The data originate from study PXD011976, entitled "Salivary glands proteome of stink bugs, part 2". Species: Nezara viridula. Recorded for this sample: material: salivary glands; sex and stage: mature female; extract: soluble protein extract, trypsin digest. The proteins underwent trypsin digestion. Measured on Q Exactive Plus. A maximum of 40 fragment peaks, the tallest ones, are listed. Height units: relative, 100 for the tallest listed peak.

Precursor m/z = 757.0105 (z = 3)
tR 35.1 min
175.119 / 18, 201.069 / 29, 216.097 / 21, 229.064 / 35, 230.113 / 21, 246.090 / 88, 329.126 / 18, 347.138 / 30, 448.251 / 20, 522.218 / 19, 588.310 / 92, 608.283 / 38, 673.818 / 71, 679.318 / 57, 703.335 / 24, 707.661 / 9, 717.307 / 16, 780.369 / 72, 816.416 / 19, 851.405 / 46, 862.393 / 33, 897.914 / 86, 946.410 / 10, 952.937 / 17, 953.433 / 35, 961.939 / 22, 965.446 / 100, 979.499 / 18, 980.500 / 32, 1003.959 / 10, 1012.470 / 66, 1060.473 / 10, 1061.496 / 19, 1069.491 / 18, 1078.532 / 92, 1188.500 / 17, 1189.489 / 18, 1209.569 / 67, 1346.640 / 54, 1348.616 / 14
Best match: MNTQADYVHMLNATAC[Carbamidomethyl]ATTR
Match confidence: 0.99
Modified residues: carbamidomethylation on C16; Molecular formula: C92H149N29O32S3; Monoisotopic mass: 2268.0086 Da; Precursor mass error: +0.5 ppm; Cleavages seen: 15 of 19; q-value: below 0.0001; Protein match: serine--tRNA ligase (NEZAVI_LOCUS10648, A0A9P0HH46); Protein positions: 494-513; Protein's organism: Nezara viridula; Residues whose order the peaks leave open: D6-V8, A17-T19
Labelled peaks: 965.446 y9, 1078.532 y10, 246.090 b2, 897.914 y16++, 780.369 y7, 673.818 y12++, 1209.569 y11, 1012.470 y18++, 679.318 y6, 1346.640 y12, 851.405 y8, 608.283 y5, 229.064 b2-NH3, 953.433 y17-NH3++, 862.393 y15++, 347.138 b3, 961.939 y17++, 216.097 int. NT, 230.113 int. TQ, 448.251 y4, 1061.496 y10-NH3, 522.218 b9-NH3++, 1069.491 y19++, 329.126 b3-H2O, 175.119 y1, 952.937 y17-H2O++, 1003.959 y18-NH3++